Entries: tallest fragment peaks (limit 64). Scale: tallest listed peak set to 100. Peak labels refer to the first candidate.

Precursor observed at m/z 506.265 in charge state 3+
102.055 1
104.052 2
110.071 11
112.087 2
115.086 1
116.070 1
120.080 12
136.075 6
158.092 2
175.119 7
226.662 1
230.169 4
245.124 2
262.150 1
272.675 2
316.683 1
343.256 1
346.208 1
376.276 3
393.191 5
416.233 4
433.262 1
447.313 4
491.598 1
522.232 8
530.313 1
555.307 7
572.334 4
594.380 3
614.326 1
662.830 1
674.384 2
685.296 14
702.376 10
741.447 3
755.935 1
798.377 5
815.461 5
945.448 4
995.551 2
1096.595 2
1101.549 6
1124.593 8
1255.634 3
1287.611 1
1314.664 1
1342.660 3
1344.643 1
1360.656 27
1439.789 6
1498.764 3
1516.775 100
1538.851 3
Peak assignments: 175.119 y1 +R, 262.150 y2 +S, 393.191 y3 +M, 522.232 y4 +E, 685.296 y5 +Y, 798.377 y6 +L, 945.448 y7 +F, 1101.549 y8 +R, 416.233 b2 +[+229.1629]-AD, 572.334 b3 +R, 995.551 b6 +FLY, 1124.593 b7 +E, 1255.634 b8 +M, 1342.660 b9 +S, 158.092 y1-NH3, 245.124 y2-NH3, 555.307 b3-NH3, 702.376 b4-NH3, 815.461 b5-NH3, 662.830 b9-H2O²⁺, 1096.595 a7, 1314.664 a9, 1516.775 p, 102.055 imm. E, 104.052 imm. M, 112.087 imm. R-NH3, 120.080 imm. F, 136.075 imm. Y, 230.169 tag ion
Suggested sequence: [+229.1629]-ADRFLYEMSR 99%
Modifications: a TMT 6/10/11-plex tag on the N-terminus; Formula: C64[13C]4H106N17[15N]O19S; Monoisotopic mass: 1515.7707 Da; Cleavages seen: 8 of 9; Protein: Disheveled-associated activator of morphogenesis 2 (Daam2, Q80U19)

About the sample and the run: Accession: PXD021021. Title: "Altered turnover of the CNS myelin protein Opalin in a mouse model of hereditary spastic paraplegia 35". The material is from Mus musculus. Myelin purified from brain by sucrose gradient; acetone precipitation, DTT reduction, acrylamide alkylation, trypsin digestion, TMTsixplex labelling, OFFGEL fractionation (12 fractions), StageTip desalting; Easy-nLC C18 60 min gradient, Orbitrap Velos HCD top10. Digestion of the proteins employed trypsin. Spectra from LTQ Orbitrap Velos. Fragment m/z values are singly charged equivalents where a charge could be assigned, and as recorded otherwise.